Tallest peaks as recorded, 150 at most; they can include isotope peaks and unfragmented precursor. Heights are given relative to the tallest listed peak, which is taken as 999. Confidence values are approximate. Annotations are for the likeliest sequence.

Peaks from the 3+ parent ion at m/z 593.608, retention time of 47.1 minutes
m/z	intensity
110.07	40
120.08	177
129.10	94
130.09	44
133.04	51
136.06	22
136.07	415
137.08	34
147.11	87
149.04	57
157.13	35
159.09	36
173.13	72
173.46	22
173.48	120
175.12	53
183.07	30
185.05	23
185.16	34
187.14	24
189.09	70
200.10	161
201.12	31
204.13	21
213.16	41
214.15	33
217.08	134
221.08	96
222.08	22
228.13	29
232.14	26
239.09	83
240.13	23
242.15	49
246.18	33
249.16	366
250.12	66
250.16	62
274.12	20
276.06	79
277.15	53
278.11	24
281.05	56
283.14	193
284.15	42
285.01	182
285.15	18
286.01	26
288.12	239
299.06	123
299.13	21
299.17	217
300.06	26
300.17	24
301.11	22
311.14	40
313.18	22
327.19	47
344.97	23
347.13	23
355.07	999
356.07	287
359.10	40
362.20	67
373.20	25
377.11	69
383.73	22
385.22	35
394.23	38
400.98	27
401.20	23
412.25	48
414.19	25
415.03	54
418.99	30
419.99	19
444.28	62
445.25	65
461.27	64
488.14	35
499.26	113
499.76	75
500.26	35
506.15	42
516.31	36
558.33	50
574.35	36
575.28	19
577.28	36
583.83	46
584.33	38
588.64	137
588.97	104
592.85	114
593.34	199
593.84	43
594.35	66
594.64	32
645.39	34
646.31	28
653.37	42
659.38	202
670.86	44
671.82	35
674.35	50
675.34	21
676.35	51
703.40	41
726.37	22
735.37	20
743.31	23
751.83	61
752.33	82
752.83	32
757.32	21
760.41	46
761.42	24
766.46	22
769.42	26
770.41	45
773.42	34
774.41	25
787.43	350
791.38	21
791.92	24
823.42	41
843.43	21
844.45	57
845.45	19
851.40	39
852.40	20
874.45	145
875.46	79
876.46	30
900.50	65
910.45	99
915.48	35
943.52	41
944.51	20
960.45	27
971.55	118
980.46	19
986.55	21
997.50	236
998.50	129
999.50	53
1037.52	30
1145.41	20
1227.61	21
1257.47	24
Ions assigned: 147.11: y(1) +K, 246.18: y(2) +V, 843.43: y(7), 997.50: y(9) +PG, 499.26: y(9)²⁺, 671.82: y(12)²⁺ +DTE, 751.83: y(13)²⁺ +C(+57.02), 277.15: b(2) +YI, 129.10: y(1)-H2O, 130.09: y(1)-NH3, 743.31: y(13)-NH3²⁺, 249.16: a(2), 110.07: immonium H, 133.04: immonium C(cam), 136.07: immonium Y, 137.08: immonium Y 13C, 250.16: a(2) 13C, 499.76: y(9)²⁺ 13C, 500.26: y(9)²⁺ 13C2, 752.33: y(13)²⁺ 13C, 752.83: y(13)²⁺ 13C2, 998.50: y(9) 13C, 999.50: y(9) 13C2
Plausible peptides:
1. YIC(+57.02)DTEPGSHEMLVK (0.90)
Chemical formula: C76H119N19O26S2
Intensity explained: 21%
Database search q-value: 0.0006
Order taken from the database: Y1-I2, D4-E6, P7-G8, S9-L13
Looks chimeric with: QLVAGGVAGAVSR, 2+, precursor 592.84. Ions: 175.12: y(1), 242.15: b(2), 412.25: b(4), 659.38: y(7), 773.42: y(9), 844.45: y(10), 943.52: y(11)

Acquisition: The sample originates from Labeo rohita. Recorded for this sample: material: intestine tissue; treatment: vehicle (PBS injection); time: 48 hours post infection. For digestion, trypsin was used. Which instrument and fragmentation? Orbitrap Fusion and HCD.